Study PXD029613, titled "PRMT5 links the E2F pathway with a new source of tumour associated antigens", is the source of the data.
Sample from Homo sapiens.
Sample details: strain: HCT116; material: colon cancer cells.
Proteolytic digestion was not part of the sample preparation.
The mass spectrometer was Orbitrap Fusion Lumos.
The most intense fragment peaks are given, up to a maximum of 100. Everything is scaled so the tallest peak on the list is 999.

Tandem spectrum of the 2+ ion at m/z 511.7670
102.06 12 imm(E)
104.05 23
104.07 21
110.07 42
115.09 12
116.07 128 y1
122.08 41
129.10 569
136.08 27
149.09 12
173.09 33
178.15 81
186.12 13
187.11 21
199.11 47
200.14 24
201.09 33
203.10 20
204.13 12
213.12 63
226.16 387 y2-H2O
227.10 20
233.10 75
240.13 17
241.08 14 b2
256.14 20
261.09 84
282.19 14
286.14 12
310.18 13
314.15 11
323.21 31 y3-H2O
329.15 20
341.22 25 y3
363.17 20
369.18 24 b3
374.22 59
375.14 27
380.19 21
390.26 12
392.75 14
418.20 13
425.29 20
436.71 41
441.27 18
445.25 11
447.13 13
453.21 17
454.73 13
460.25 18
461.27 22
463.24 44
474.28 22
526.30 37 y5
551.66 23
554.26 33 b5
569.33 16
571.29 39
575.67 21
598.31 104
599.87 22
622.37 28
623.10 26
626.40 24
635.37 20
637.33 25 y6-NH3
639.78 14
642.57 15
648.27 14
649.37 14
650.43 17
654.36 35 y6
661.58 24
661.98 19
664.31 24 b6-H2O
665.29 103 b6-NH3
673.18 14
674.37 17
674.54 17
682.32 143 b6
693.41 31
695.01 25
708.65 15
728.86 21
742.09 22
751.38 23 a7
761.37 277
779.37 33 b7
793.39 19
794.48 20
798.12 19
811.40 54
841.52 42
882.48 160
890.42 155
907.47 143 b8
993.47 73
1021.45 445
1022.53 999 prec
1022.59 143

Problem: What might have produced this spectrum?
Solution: (-17.03)-QEKQGQPKP
How sure: 99%

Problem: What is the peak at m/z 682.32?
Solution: The peak at m/z 682.32 is b6: the first 6 residues (QEKQGQ), charge 1+.